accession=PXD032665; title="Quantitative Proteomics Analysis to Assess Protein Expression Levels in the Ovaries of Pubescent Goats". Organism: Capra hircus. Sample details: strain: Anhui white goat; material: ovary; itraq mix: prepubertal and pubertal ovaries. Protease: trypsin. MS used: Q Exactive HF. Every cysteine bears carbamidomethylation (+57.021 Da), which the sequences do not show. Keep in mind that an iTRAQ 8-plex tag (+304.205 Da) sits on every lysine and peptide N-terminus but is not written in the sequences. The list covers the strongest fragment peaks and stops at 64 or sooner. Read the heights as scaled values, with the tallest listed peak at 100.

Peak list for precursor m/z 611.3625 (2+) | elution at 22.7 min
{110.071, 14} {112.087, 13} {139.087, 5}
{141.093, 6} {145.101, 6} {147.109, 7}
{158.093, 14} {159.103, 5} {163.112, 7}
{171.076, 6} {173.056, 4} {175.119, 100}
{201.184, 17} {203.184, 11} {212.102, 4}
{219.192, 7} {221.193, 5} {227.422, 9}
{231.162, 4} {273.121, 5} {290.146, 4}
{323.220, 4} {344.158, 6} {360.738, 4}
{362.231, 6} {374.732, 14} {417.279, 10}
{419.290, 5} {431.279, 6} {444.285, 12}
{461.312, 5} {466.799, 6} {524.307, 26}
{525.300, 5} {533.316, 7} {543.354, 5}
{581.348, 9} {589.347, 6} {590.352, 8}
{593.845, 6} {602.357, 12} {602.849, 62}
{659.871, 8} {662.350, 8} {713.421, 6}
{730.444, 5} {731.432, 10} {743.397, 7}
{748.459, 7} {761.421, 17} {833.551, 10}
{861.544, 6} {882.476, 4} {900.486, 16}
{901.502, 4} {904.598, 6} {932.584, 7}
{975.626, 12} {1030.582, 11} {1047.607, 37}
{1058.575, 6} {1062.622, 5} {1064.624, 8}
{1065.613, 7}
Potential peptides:
1. RVTSIADR: 98%
Mods: only the fixed ones
Chemical formula: C44[13C]7H92N17[15N]O16
Monoisotopic mass: 1220.7144 Da
Intensity explained: 59%
Backbone bonds with an ion: 6 of 7
Observed mass: 1220.710 Da
Residues the ladder does not order: T3-S4
Annotation: Imm-R-NH3 112.09 | y1-NH3 158.09 | y1 175.12 | y2-NH3 273.12 | y2 290.15 | y3-NH3 344.16 | b4(2+) 374.73 | b5(2+) 431.28 | b1 461.31 | b6(2+) 466.80 | b7(2+) 524.31 | b2-NH3 543.35 | precursor-H2O(2+) 602.36 | precursor-NH3(2+) 602.85 | y6 662.35 | b4-H2O 730.44 | b4-NH3 731.43 | y7-H2O 743.40 | b4 748.46 | y7 761.42 | a5 833.55 | b5 861.54 | b6 932.58 | b7-NH3 1030.58 | b7 1047.61